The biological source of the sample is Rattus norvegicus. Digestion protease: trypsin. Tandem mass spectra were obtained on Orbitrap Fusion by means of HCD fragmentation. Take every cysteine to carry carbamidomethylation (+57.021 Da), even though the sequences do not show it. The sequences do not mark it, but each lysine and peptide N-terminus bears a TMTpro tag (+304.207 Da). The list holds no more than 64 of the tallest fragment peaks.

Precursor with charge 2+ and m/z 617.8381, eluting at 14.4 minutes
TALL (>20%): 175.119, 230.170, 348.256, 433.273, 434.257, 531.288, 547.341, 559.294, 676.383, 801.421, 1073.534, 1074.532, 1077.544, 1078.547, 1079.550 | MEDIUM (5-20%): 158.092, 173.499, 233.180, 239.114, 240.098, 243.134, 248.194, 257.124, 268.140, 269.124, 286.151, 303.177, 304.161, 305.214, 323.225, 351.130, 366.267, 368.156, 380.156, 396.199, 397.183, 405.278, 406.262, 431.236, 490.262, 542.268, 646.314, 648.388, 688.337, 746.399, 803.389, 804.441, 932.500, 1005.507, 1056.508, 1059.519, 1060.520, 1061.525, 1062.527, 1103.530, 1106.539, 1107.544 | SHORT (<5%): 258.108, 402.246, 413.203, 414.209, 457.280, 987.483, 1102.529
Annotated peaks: 175.119 [y1 +R], 303.177 [y2 +Q], 431.236 [y3 +Q], 559.294 [y4 +Q], 688.337 [y5 +E], 801.421 [y6 +L], 434.257 [b1 +E], 547.341 [b2 +L], 676.383 [b3 +E], 804.441 [b4 +Q], 932.500 [b5 +Q], 158.092 [y1-17], 286.151 [y2-17], 414.209 [y3-17], 542.268 [y4-17], 406.262 [a1], 648.388 [a3], 305.214 [tag ion]
ID: ELEQQQR [99%]
Calculated monoisotopic mass: 1233.6638 Da | Precursor mass error: -1.7 ppm | Matched intensity: 32% | Bonds covered: 6 of 6 | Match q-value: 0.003 | Source protein: Protein piccolo (Pclo, Q9JKS6) | Species: Rattus norvegicus